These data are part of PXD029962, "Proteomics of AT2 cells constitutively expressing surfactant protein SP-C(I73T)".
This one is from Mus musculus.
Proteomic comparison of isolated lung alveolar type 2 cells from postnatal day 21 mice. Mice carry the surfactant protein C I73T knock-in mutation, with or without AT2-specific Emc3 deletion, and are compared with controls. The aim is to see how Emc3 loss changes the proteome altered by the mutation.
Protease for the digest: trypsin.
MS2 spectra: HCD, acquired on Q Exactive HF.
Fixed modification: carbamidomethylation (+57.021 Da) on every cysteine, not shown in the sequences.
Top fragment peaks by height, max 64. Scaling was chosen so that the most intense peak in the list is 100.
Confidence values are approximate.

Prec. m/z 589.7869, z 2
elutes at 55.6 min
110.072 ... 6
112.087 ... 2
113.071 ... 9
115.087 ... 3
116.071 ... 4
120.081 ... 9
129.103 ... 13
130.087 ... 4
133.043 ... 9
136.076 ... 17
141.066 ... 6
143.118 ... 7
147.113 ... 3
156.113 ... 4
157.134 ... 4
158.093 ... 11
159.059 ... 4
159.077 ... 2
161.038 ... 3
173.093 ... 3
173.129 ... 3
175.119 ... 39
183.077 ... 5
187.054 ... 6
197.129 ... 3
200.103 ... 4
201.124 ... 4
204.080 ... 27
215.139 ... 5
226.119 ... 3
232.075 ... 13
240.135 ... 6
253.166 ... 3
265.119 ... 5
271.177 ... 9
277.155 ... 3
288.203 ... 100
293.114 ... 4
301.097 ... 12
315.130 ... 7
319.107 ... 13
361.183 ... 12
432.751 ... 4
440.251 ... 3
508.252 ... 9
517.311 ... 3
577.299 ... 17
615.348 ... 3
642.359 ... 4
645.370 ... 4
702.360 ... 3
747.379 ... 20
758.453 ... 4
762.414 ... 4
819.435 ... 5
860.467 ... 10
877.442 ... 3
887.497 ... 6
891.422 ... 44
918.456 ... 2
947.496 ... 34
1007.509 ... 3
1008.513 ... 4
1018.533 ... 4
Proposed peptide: CASIQ[Ammonia-loss]KFGER
Est. probability: 35%
Not ruled out: CASLQ[Ammonia-loss]KFGER (35%)
These differ only by I and L, which have the same mass.
Peaks accounted for for the leading candidate: immonium R-NH3 = 112.087, immonium F = 120.081, a1 = 133.043, y1-NH3 = 158.093, y1 = 175.119, a2 = 204.080, b2 = 232.075, b3-H2O = 301.097, b3 = 319.107, y3 = 361.183, internal SIQ[Ammonia-loss]K = 440.251, y4 = 508.252, y6 = 747.379, y7 = 860.467, y8 = 947.496, y9 = 1018.533